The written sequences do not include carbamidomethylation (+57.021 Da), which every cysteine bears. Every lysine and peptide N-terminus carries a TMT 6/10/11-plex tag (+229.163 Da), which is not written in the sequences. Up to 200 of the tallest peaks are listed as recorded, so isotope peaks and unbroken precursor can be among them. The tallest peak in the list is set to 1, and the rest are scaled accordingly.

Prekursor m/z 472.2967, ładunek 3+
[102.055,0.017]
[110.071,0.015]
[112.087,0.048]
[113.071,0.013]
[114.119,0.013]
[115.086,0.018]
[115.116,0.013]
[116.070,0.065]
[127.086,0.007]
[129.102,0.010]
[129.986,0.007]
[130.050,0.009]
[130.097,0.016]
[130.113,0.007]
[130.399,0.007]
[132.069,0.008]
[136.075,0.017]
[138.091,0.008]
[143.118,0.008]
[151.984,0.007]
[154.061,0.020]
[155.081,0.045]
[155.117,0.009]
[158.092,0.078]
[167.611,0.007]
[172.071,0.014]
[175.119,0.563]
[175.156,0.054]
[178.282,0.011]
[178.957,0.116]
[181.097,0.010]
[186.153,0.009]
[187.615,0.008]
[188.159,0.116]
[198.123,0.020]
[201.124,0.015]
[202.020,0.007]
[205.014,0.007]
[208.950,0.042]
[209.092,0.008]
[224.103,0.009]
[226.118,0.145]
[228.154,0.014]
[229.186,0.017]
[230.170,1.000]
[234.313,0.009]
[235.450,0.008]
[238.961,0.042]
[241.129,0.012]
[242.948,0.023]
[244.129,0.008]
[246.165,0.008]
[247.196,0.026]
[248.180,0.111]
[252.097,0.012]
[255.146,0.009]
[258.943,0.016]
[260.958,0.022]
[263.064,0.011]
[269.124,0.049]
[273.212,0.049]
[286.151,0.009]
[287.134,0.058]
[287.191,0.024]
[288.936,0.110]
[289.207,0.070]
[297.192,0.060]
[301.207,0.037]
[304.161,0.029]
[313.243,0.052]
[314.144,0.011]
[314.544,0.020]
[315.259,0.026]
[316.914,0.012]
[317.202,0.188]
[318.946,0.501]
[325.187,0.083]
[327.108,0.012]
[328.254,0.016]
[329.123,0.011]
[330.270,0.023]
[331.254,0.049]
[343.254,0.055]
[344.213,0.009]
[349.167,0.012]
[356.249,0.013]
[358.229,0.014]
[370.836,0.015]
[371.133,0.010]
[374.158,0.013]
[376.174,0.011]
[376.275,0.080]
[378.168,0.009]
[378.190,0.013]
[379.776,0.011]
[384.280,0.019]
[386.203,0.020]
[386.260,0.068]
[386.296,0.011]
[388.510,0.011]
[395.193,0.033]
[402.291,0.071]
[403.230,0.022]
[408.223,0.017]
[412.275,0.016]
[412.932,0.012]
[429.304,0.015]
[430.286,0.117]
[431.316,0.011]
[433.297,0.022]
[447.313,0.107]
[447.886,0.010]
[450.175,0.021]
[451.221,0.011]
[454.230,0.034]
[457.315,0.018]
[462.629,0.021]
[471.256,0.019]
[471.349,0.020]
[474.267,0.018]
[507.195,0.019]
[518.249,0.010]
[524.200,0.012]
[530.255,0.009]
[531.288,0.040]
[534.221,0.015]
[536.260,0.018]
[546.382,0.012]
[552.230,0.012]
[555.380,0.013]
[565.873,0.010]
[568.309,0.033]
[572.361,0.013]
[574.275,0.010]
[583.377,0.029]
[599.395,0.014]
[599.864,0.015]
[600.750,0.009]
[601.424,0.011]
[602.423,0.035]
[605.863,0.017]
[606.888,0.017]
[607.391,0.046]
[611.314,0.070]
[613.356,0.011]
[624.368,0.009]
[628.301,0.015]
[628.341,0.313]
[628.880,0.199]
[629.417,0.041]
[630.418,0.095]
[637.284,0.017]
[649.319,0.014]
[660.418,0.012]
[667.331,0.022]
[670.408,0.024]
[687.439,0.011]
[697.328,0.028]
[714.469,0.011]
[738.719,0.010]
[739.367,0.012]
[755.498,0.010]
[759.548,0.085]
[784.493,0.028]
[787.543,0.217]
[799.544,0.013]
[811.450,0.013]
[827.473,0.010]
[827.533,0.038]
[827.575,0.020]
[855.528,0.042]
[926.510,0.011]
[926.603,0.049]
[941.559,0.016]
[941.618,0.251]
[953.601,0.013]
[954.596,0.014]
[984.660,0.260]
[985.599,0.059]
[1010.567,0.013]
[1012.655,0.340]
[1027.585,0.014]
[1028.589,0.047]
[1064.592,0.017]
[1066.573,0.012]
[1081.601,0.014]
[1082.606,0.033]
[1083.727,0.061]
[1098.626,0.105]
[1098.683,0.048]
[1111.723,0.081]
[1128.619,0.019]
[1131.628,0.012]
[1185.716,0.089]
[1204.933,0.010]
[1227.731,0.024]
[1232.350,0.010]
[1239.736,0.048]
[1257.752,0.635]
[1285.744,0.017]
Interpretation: SIKPGAVER
Assignment confidence: high, 99%
Formula: C57[13C]8H113N15[15N]2O17
Precursor mass error: -1.9 ppm
Backbone bonds with an ion: 8 of 8
From protein: APOBEC1 complementation factor (A1cf, Q5YD48)
Observed mass: 1413.868 Da
What each peak is:
mz,ion
175.119,y1
304.161,y2
403.230,y3
474.267,y4
531.288,y5
628.341,y6
985.599,y7
1098.683,y8
317.202,b1
430.286,b2
787.543,b3
941.618,b5
1012.655,b6
1111.723,b7
158.092,y1-NH3
286.151,y2-H2O
287.134,y2-NH3
386.203,y3-NH3
611.314,y6-NH3
412.275,b2-H2O
289.207,a1
402.291,a2
759.548,a3
984.660,a6
1083.727,a7
226.118,PGA internal
325.187,PGAV internal
454.230,PGAVE internal
583.377,KPGA internal
102.055,immonium E
112.087,immonium R-NH3
230.170,tag ion

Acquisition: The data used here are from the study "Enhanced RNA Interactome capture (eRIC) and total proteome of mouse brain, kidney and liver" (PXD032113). organism=Mus musculus. Sample details: strain: C57BL/6J; genotype: wild type. The digestion used trypsin. Spectrometer: Orbitrap Fusion Lumos.